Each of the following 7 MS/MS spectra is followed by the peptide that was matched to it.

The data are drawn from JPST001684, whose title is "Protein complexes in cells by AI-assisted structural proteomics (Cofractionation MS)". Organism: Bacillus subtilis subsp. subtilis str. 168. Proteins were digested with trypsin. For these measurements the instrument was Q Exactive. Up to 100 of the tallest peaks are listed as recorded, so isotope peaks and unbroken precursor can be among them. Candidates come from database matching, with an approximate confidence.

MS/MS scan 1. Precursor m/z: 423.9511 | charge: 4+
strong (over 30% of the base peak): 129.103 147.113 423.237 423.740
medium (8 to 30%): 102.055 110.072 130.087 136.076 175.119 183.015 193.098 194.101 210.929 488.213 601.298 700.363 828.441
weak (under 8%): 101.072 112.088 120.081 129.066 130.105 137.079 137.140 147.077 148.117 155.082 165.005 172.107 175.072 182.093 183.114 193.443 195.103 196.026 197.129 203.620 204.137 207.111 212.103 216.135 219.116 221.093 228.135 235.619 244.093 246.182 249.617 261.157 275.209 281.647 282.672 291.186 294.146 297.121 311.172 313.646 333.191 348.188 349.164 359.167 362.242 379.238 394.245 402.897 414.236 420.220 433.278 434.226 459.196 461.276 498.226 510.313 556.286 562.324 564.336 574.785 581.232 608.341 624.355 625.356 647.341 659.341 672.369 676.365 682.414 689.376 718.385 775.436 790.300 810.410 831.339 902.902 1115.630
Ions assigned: 147.11 [y1 +K], 275.21 [y2 +K], 362.24 [y3 +S], 433.28 [y4 +A], 562.32 [y5 +E], 676.37 [y6 +N], 775.44 [y7 +V], 175.07 [b2 +SS], 790.30 [b7], 129.10 [y1-18], 130.09 [y1-17], 659.34 [y6-17], 601.30 [y11-17^2+], 147.08 [a2], 101.07 [immonium Q], 102.06 [immonium E], 110.07 [immonium H], 136.08 [immonium Y], 130.11 [y1-18 M+1], 137.08 [immonium Y M+1], 148.12 [y1 M+1]
Top hit: SSYHADEQVNEASKK
Match probability: 99%
Also possible: none close
PTMs: none

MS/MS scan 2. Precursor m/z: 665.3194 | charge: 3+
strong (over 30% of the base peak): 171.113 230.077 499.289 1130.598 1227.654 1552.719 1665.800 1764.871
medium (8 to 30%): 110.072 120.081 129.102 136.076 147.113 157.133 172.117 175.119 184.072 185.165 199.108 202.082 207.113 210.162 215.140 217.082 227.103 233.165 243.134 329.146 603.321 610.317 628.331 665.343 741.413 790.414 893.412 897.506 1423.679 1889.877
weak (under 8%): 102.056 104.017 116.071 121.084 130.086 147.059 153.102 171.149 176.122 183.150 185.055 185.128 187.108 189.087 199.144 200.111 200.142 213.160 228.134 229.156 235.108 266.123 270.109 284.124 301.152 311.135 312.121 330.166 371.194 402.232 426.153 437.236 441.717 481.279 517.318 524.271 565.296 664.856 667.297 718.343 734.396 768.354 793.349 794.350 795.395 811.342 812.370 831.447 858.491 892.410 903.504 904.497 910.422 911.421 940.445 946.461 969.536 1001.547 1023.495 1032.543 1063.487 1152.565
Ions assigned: 175.12 [y1 +R], 603.32 [y5], 946.46 [y8 +DLD], 1423.68 [y11 +FC[+71.0371]R], 1552.72 [y12 +E], 1665.80 [y13 +L], 1764.87 [y14 +V], 940.45 [y15^2+ +D], 230.08 [b2 +ND], 329.15 [b3 +V], 718.34 [b6 +LEF], 910.42 [b15^2+], 768.35 [y12-17^2+], 311.14 [b3-18], 312.12 [b3-17], 202.08 [a2], 301.15 [a3], 102.06 [immonium E], 120.08 [immonium F], 121.08 [immonium F M+1], 176.12 [y1 M+1]
Top hit: NDVLEFC[+71.0371]RDLDQQTAR
Match probability: 90%
Also possible: none close

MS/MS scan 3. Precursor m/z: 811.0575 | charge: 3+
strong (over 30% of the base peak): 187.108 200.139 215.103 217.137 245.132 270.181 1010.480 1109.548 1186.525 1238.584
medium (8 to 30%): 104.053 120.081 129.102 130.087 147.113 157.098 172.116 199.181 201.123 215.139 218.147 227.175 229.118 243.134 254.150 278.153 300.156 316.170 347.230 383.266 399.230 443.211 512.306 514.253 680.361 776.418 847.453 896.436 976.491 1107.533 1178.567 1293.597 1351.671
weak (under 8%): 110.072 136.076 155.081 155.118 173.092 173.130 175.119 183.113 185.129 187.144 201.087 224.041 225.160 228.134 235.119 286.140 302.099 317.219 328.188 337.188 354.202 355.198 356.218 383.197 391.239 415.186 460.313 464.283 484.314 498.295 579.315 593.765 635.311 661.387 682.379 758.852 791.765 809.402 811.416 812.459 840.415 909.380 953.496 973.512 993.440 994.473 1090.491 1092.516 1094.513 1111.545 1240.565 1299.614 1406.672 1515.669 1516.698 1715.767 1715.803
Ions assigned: 147.11 [y1 +K], 278.15 [y2 +M], 391.24 [y3 +I], 635.31 [y5 +ED], 1186.53 [y10], 593.77 [y10^2+], 1299.61 [y11 +L], 1515.67 [y13 +SE], 1715.80 [y15 +SL], 245.13 [b2 +MI], 316.17 [b3 +A], 129.10 [y1-18], 130.09 [y1-17], 217.14 [a2], 104.05 [immonium M], 110.07 [immonium H]
Top hit: MIAEGTLSLSELPHMADEDIMK
Match probability: 90%
Also possible: none close
PTMs: none

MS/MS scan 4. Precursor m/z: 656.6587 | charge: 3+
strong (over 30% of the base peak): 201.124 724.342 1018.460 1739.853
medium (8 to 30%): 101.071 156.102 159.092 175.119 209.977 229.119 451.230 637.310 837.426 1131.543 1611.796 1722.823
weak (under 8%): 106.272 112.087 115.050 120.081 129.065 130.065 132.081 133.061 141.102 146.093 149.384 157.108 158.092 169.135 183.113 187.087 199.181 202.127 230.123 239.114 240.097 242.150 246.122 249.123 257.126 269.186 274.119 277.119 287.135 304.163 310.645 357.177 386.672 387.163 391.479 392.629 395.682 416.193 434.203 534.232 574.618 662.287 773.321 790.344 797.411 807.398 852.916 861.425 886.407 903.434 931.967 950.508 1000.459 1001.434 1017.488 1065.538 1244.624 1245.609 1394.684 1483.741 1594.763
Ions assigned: 175.12 [y1 +R], 304.16 [y2 +E], 451.23 [y3 +F], 637.31 [y4 +W], 724.34 [y5 +S], 837.43 [y6 +I], 950.51 [y7 +L], 1065.54 [y8 +D], 1483.74 [y11 +FRD], 1611.80 [y12 +Q], 1739.85 [y13 +Q], 229.12 [b2 +DI], 357.18 [b3 +Q], 903.43 [b7], 1018.46 [b8 +D], 1131.54 [b9 +L], 1244.62 [b10 +I], 157.11 [y1-18], 158.09 [y1-17], 287.14 [y2-17], 434.20 [y3-17], 310.65 [y4-17^2+], 1594.76 [y12-17], 1722.82 [y13-17], 861.43 [y13-18^2+], 886.41 [b7-17], 1001.43 [b8-17], 201.12 [a2], 242.15 [int. IQ], 246.12 [int. SW-28], 249.12 [int. FE-28], 257.13 [int. QQ], 274.12 [int. SW], 277.12 [int. FE], 387.16 [int. RDD], 534.23 [int. FRDD], 101.07 [immonium Q], 112.09 [immonium R-17], 120.08 [immonium F], 159.09 [immonium W], 202.13 [a2 M+1], 230.12 [b2 M+1]
Top hit: DIQQFRDDLISWFER
Match probability: 99%
Also possible: none close
PTMs: none

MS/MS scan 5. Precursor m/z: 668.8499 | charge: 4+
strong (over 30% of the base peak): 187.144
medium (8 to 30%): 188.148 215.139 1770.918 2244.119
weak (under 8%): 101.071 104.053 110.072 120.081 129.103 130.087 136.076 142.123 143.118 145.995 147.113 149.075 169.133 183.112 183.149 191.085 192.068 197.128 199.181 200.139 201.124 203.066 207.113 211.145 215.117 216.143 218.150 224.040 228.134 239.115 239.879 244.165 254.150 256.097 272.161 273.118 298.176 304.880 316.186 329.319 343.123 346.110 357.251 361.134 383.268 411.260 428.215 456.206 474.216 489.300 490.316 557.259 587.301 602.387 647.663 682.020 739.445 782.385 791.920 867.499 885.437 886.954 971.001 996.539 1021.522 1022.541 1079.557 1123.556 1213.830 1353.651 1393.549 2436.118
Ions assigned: 147.11 [y1 +K], 218.15 [y2 +A], 489.30 [y5 +GTI], 602.39 [y6 +L], 739.45 [y7 +H], 867.50 [y8 +Q], 996.54 [y9 +E], 791.92 [y14^2+], 1770.92 [y16 +GM], 971.00 [y18^2+ +GI], 647.66 [y18^3+], 1021.52 [y19^2+ +T], 2244.12 [y21 +SD], 215.14 [b2 +TL], 316.19 [b3 +T], 782.39 [b15^2+], 129.10 [y1-18], 130.09 [y1-17], 200.14 [y2-18], 201.12 [y2-17], 197.13 [b2-18], 298.18 [b3-18], 411.26 [b4-18], 187.14 [a2], 203.07 [int. SD], 228.13 [int. GIG], 254.15 [int. TGI-18], 272.16 [int. TGI], 361.13 [int. SDTG], 474.22 [int. TKDE], 101.07 [immonium Q], 104.05 [immonium M], 110.07 [immonium H], 188.15 [a2 M+1], 216.14 [b2 M+1]
Top hit: TLTISDTGIGMTKDELEQHLGTIAK
Match probability: 99%
Also possible: none close
PTMs: none

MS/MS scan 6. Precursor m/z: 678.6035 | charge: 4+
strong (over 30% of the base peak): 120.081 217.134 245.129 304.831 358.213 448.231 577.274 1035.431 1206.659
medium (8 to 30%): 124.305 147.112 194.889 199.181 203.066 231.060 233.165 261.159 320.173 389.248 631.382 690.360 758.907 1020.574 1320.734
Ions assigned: 147.11 [y1 +K], 389.25 [y3 +NK], 631.38 [y5 +LE], 1020.57 [y8 +FEL], 1206.66 [y10 +SV], 320.17 [b2 +RY], 448.23 [b3 +Q], 577.27 [b4 +E], 690.36 [b5 +L], 1035.43 [b8 +DDD], 203.07 [int. DD-28], 217.13 [int. PF-28], 231.06 [int. DD], 233.17 [int. FI-28], 245.13 [int. PF], 261.16 [int. FI], 358.21 [int. PFI], 120.08 [immonium F]
Top hit: RYQELDDDPFILSVFELLENKK
Match probability: 90%
Also possible: none close
PTMs: none

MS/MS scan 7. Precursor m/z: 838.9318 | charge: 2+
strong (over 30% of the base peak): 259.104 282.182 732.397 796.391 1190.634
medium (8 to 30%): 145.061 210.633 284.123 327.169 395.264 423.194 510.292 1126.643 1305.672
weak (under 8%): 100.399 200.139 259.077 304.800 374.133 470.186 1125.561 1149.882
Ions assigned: 423.19 [y3 +M[Oxidation]EK], 796.39 [y6 +PYI], 1190.63 [y10], 1305.67 [y11 +D], 145.06 [b2 +SG], 259.10 [b3 +N], 732.40 [y6-64], 1126.64 [y10-64], 470.19 [b5-17], 282.18 [int. PAL], 284.12 [int. DPA], 395.26 [int. PALI]
Top hit: SGNIDPALIPYIM[Oxidation]EK
Match probability: 90%
Also possible: none close
PTMs: oxidation on M13